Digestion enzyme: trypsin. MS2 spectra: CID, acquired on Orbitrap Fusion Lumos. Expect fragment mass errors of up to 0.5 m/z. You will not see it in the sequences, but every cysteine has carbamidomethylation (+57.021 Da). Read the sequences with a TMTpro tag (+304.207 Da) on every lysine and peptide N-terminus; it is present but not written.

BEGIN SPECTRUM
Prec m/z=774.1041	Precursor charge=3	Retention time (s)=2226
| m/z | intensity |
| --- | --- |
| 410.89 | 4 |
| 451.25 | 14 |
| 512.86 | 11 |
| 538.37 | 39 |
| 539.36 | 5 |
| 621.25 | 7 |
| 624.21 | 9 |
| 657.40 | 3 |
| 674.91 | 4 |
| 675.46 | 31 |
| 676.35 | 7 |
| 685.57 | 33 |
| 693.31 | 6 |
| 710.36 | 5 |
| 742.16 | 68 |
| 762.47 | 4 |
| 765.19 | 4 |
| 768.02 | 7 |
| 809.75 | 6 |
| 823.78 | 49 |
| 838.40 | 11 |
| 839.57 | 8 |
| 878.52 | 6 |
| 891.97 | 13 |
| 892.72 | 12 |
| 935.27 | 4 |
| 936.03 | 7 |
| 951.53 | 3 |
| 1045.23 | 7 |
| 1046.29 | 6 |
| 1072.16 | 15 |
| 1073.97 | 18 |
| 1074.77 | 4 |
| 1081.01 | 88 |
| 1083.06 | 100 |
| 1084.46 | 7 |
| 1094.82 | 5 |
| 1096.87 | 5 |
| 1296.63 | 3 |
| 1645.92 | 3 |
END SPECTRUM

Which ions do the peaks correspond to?
742.16 is b8 2+ | 823.78 is b9 2+ | 538.37 is y2 | 685.57 is b7 2+ | 675.46 is y3 | 451.25 is y1 | 891.97 is b10 2+ | 838.40 is y4 | 512.86 is b4 2+ | 624.21 is b11 3+ | 621.25 is b6 2+ | 676.35 is y3 isotope | 878.52 is b3-NH3 | 539.36 is y2 isotope | 657.40 is y3-H2O | 1645.92 is b9 | 951.53 is y5 | 1296.63 is y8

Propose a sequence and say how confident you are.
{"SKAESEELYHSK": "99%"}

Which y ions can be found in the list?
y1, y2, y3, y4, y5 and y8.